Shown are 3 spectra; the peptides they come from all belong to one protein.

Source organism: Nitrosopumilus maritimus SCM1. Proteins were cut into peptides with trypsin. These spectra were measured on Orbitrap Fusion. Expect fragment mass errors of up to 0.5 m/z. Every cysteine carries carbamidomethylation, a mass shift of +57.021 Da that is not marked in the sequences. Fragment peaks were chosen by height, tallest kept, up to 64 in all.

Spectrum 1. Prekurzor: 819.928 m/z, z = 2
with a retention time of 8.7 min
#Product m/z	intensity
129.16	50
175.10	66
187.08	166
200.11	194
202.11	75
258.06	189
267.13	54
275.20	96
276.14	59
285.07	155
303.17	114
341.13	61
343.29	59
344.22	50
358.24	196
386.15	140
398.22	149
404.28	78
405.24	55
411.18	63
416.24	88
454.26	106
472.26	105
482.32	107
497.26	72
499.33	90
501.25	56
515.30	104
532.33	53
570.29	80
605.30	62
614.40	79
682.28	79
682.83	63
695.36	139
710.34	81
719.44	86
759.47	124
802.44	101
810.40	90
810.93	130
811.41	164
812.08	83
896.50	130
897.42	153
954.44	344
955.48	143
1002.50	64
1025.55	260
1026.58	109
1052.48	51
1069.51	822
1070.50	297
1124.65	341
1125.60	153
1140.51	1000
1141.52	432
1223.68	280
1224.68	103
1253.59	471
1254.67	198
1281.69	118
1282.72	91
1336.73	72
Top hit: NSTIVVEHTSVNPNK
ID confidence: near certain
Ions assigned: 129.16: y1-H2O; 202.11: b2; 275.20: a3; 285.07: b3-H2O; 303.17: b3; 341.13: y3-NH3; 358.24: y3; 398.22: b4-H2O; 416.24: b4; 454.26: y4-H2O; 472.26: y4; 497.26: b5-H2O; 515.30: b5; 614.40: b6; 719.44: y13^2+; 759.47: y7; 810.93: precursor-H2O^2+; 896.50: y8; 1025.55: y9; 1026.58: y9 isotope; 1124.65: y10; 1125.60: y10 isotope; 1223.68: y11; 1224.68: y11 isotope; 1281.69: b12; 1282.72: b12 isotope; 1336.73: y12

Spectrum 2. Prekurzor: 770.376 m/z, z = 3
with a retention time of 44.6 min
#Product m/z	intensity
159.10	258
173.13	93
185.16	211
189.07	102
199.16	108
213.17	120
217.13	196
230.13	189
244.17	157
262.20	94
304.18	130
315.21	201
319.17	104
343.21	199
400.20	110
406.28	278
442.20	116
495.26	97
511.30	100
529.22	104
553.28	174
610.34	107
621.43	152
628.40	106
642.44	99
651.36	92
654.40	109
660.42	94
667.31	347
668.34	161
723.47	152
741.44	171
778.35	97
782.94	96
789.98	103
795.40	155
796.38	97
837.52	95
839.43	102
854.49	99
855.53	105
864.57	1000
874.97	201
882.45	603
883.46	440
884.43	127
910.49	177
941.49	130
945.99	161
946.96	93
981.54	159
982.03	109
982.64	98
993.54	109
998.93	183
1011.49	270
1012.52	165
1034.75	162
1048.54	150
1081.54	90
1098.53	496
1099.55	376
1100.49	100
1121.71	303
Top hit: VLWQTILNDGASESQNFSGDK
ID confidence: near certain
Ions assigned: 159.10: W immonium; 185.16: a2; 213.17: b2; 244.17: y2-H2O; 262.20: y2; 319.17: y3; 406.28: y4; 553.28: y5; 610.34: b5-H2O; 628.40: b5; 667.31: y6; 668.34: y6 isotope; 723.47: b6-H2O; 741.44: b6; 778.35: y7-NH3; 795.40: y7; 796.38: y7 isotope; 837.52: b7-NH3; 854.49: b7; 882.45: y8; 883.46: y8 isotope; 1011.49: y9; 1012.52: y9 isotope; 1098.53: y10; 1099.55: y10 isotope

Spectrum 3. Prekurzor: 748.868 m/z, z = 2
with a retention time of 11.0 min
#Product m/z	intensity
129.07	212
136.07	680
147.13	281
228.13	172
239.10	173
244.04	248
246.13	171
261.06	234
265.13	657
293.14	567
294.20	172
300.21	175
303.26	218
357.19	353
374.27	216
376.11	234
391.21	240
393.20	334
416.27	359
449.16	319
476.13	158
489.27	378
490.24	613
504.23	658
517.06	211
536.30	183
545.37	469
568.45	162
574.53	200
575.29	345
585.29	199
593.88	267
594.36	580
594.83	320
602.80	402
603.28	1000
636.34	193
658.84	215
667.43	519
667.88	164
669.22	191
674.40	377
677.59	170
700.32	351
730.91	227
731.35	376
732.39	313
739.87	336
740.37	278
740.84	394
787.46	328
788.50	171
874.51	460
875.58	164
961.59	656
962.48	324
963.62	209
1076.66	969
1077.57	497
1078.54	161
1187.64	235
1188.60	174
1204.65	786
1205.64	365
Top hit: YEQDSSLEEIRK
ID confidence: near certain
Ions assigned: 129.07: y1-H2O; 147.13: y1; 265.13: a2; 293.14: b2; 303.26: y2; 393.20: a3; 416.27: y3; 536.30: b4; 545.37: y4; 593.88: y10-H2O^2+; 602.80: y10^2+; 667.43: y11^2+; 674.40: y5; 739.87: precursor-H2O^2+; 787.46: y6; 788.50: y6 isotope; 874.51: y7; 875.58: y7 isotope; 961.59: y8; 962.48: y8 isotope; 1076.66: y9; 1077.57: y9 isotope; 1187.64: y10-NH3; 1188.60: y10-NH3 isotope; 1204.65: y10; 1205.64: y10 isotope

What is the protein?
Arginine--tRNA ligase (argS, A9A493).

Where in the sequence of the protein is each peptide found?
NSTIVVEHTSVNPNK (116-130), YEQDSSLEEIRK (208-219), VLWQTILNDGASESQNFSGDK (353-373).

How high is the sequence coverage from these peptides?
8% (48 of 628 residues).